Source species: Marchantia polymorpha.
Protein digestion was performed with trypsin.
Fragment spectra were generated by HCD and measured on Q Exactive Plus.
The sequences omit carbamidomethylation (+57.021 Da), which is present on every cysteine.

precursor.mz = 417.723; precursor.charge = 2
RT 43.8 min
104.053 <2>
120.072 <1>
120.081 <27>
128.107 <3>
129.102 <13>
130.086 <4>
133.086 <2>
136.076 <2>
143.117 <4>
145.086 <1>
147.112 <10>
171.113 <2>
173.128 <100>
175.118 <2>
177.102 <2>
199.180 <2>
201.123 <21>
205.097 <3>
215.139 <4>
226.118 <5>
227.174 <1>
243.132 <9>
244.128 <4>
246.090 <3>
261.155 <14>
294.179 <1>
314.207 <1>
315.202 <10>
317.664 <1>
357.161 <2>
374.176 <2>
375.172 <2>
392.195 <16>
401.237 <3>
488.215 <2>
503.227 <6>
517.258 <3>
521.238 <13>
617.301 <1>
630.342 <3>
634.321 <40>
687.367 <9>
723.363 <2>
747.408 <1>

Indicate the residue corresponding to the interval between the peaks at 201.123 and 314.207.
The interval measures 113.084 and matches leucine or isoleucine (L/I), residue mass 113.084.

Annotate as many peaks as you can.
147.11 y1 +K; 261.16 y2 +N; 392.20 y3 +M; 521.24 y4 +E; 634.32 y5 +L; 317.66 y5^2+; 747.41 y6 +L; 201.12 b2 +SL; 314.21 b3 +L; 129.10 y1-18; 130.09 y1-17; 244.13 y2-17; 375.17 y3-17; 503.23 y4-18; 617.30 y5-17; 173.13 a2; 199.18 internal LL-28; 215.14 internal LE-28; 227.17 internal LL; 243.13 internal LE; 246.09 internal MN; 374.18 internal LEM; 488.22 internal LEMN; 104.05 imm. M

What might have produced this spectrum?
SLLEMNK 99%

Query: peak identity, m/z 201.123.
mz=201.123; ion=b2; description=the first 2 residues (SL), charge 1+